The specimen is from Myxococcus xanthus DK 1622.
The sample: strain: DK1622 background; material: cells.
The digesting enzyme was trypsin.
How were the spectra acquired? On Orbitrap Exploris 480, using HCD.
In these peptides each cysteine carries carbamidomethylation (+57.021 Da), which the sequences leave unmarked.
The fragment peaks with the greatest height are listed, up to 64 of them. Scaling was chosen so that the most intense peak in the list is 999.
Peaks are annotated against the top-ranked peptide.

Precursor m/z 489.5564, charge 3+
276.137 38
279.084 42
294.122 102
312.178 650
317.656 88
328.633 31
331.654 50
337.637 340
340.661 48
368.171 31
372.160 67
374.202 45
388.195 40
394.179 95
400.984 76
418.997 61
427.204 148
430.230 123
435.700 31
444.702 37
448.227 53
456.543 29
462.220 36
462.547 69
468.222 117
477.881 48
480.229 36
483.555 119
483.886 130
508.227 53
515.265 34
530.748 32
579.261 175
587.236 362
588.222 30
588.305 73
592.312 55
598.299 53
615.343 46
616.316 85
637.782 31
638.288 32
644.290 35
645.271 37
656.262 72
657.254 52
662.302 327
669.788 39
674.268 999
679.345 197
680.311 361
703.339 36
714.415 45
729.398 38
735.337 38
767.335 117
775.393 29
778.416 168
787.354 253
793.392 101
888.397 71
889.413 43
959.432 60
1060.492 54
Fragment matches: y2 (312.18); y3 (427.20); y4 (587.24); y4++ (294.12); y5 (674.27); y5++ (337.64); y6 (787.35); y6++ (394.18); y7 (888.40); y7++ (444.70); y8 (959.43); y8++ (480.23); y9 (1060.49); y9++ (530.75); y11++ (669.79); b2 (276.14); b4 (508.23); b5 (579.26); b6 (680.31); b6++ (340.66); b7 (793.39); y5-H2O (656.26); y5-H2O++ (328.63); y7-H2O++ (435.70); y11-CH4SO++ (637.78); b5-CH4SO (515.27); b6-CH4SO (616.32); b6-H2O (662.30); b6-H2O++ (331.65); b7-CH4SO (729.40); b7-H2O (775.39); b7-H2O++ (388.20); prec-CH4SO+++ (468.22); prec-H2O+++ (483.56); prec-NH3+++ (483.89); M(+15.99)M internal (279.08); y11-CH4SO++ M+1 (638.29)
Candidate: KM(+15.99)MTATLSCDHR, leaning / KMM(+15.99)TATLSCDHR, doubtful
Too few site-determining ions to place the modification firmly.
From protein: Acetyltransferase component of pyruvate dehydrogenase complex (pdhC, Q1D8Y6); Protein's organism: Myxococcus xanthus; Observed mass: 1465.647 Da